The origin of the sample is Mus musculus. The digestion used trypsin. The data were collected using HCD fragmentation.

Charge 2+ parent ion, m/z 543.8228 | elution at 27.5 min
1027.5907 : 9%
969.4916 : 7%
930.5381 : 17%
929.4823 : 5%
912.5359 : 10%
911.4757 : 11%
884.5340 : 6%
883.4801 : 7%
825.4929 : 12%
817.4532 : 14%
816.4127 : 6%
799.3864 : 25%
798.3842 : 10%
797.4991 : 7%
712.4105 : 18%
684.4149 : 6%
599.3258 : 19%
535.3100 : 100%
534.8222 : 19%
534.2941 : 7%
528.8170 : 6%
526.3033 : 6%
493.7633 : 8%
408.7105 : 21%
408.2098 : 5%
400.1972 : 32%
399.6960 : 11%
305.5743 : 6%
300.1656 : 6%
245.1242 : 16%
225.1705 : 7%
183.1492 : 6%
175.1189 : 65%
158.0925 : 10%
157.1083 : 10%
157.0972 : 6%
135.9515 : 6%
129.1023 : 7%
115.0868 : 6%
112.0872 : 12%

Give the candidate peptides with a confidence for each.
1) RLSQNLISR, 99%

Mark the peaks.
y1 at 175.1189; y7 at 817.4532; y8 at 930.5381; b5 at 599.3258; b5²⁺ at 300.1656; b6 at 712.4105; b7 at 825.4929; y1-H2O at 157.1083; y1-NH3 at 158.0925; y2-NH3 at 245.1242; a6 at 684.4149; a7 at 797.4991; precursor-H2O²⁺ at 534.8222; precursor-NH3²⁺ at 535.3100; Imm-R-NH3 at 112.0872

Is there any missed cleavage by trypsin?
1, located after R1.

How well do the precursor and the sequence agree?
Computed m/z 543.8225, giving +0.5 ppm error.

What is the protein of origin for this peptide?
Prolargin (Prelp, Q9JK53), residues 173 to 181.